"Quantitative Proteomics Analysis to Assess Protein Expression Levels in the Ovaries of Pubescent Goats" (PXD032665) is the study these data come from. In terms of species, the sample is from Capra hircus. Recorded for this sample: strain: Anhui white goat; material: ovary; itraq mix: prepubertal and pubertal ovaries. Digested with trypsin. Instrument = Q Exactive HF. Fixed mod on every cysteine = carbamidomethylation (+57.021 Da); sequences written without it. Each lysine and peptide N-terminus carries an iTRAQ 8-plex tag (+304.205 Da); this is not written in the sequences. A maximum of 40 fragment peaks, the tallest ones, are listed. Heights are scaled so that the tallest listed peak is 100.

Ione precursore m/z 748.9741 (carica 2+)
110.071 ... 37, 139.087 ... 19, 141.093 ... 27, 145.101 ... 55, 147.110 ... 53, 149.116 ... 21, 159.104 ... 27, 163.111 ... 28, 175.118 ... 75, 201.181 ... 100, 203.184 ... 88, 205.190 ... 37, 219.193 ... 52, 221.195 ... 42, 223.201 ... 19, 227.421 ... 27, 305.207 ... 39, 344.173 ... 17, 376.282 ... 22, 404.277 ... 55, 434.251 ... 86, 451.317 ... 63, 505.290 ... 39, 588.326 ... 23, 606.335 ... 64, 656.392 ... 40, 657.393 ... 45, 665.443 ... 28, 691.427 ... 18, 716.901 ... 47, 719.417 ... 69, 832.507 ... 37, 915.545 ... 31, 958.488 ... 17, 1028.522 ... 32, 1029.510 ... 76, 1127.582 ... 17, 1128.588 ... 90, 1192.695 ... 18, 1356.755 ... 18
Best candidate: EATLITIK (very strong)
Elemental formula: C54[13C]14H121N15[15N]2O19
Matched intensity: 27%
Order not fixed by the main ion series: T6-I7
Assigned peaks: 434.25 (b1); 451.32 (y1); 505.29 (b2); 588.33 (b3-H2O); 606.34 (b3); 665.44 (y3); 691.43 (a4); 719.42 (b4); 832.51 (b5); 915.55 (b6-H2O)